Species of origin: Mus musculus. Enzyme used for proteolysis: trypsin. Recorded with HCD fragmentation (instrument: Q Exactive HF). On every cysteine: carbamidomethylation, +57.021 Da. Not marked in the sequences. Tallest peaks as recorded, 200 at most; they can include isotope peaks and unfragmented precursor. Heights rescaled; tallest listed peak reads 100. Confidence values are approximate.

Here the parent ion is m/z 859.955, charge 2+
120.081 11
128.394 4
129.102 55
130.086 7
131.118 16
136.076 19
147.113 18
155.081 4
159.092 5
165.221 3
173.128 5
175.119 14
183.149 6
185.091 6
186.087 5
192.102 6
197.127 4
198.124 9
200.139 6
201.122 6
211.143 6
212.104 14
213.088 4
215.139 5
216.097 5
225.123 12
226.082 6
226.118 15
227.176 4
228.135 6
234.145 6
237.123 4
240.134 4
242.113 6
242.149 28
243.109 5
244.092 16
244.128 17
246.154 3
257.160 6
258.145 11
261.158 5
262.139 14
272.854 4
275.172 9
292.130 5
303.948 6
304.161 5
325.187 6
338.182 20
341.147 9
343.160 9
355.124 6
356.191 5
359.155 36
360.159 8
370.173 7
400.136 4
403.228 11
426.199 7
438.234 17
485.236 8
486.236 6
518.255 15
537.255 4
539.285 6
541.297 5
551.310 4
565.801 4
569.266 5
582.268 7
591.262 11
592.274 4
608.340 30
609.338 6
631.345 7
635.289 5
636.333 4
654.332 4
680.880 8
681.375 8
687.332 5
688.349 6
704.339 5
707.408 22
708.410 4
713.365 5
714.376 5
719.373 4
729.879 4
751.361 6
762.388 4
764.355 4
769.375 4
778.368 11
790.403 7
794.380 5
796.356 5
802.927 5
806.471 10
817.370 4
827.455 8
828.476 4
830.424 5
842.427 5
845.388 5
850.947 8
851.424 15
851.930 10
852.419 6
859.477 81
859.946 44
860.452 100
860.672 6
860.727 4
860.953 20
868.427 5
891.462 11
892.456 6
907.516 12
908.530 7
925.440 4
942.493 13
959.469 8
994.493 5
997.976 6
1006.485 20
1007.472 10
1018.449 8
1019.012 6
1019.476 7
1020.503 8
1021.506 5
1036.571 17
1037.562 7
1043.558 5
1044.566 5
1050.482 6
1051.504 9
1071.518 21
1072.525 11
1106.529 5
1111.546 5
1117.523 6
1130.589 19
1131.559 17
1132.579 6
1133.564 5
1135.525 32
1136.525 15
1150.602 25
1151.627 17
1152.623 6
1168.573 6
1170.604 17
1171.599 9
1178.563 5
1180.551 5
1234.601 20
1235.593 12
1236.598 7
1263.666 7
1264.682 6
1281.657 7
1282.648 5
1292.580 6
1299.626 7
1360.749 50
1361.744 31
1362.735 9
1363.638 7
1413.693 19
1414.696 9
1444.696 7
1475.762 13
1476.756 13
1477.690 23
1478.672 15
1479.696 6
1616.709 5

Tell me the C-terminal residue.
Lysine [K].

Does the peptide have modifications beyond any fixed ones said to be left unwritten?
Yes (deamidation on N1).

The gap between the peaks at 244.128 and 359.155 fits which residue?
The residue mass of aspartate (D) is 115.027, which matches the gap of 115.027.

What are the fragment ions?
y1 = 147.113, y2 = 275.172, y3 = 438.234, y4 = 551.310, y5 = 608.340, y6 = 707.408, y7 = 806.471, y8 = 907.516, y9 = 1036.571, y10 = 1150.602, y12 = 1360.749, y12(2+) = 680.880, y13 = 1475.762, b2 = 244.128, b3 = 359.155, b10 = 1111.546, b11 = 1168.573, b12 = 1281.657, y1-H2O = 129.102, y1-NH3 = 130.086, y2-H2O = 257.160, y2-NH3 = 258.145, y10-H2O = 1132.579, y10-NH3 = 1133.564, y13-NH3(2+) = 729.879, b2-H2O = 226.118, b3-H2O = 341.147, b7-H2O = 794.380, b9-H2O = 994.493, b12-H2O = 1263.666, b14-NH3(2+) = 778.368, p-H2O(2+) = 850.947, p-NH3(2+) = 851.424, p(2+) = 859.946, internal PLN = 325.187, immonium Y = 136.076, b3 isotope = 360.159, y5 isotope = 609.338, y12(2+) isotope = 681.375, y6 isotope = 708.410, p-NH3(2+) isotope = 851.930, y12 isotope = 1361.744, y12 2nd isotope = 1362.735, y13 isotope = 1476.756

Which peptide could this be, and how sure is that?
1. N[+0.9840]KDPLNETVVGLYQK (98%)

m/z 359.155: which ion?
Identity of m/z 359.155: b3 - the first 3 residues (NKD), charge 1+.

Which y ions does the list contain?
y1, y2, y3, y4, y5, y6, y7, y8, y9, y10, y12 and y13.